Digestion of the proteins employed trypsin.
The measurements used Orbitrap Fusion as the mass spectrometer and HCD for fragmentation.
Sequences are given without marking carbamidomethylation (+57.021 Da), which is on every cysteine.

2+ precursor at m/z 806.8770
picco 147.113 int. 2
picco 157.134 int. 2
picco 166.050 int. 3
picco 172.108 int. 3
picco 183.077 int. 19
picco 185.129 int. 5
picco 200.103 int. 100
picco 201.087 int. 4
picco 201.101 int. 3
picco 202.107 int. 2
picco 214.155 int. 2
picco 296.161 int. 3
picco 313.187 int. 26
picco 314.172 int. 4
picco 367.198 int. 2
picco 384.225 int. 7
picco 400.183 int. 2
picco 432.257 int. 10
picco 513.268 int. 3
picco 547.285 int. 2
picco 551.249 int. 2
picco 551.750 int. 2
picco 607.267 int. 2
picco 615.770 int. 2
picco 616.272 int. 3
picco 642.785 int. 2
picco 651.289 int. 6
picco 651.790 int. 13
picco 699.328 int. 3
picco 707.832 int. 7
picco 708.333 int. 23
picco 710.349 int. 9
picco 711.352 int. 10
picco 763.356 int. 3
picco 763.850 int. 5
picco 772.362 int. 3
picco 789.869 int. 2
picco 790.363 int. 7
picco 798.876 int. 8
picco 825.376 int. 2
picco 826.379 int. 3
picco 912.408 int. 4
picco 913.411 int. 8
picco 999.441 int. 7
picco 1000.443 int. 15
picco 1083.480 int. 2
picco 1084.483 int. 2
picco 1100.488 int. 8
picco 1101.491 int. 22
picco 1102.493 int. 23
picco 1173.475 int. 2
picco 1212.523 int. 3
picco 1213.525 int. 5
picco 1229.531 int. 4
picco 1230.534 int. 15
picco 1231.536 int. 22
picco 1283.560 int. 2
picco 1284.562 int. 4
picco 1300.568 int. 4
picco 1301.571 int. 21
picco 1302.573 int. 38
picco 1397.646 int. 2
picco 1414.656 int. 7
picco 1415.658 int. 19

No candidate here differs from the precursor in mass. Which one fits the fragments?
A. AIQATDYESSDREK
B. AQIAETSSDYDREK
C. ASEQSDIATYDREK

Candidate B, AQIAETSSDYDREK.

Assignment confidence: very strong
Fragment assignments: 147.113 (y_1); 432.257 (y_3); 547.285 (y_4); 710.349 (y_5); 825.376 (y_6); 912.408 (y_7); 999.441 (y_8); 1100.488 (y_9); 1229.531 (y_10); 1300.568 (y_11); 200.103 (b_2); 313.187 (b_3); 384.225 (b_4); 513.268 (b_5); 183.077 (b_2-17); 296.161 (b_3-17); 367.198 (b_4-17); 172.108 (a_2); 314.172 (IAE internal)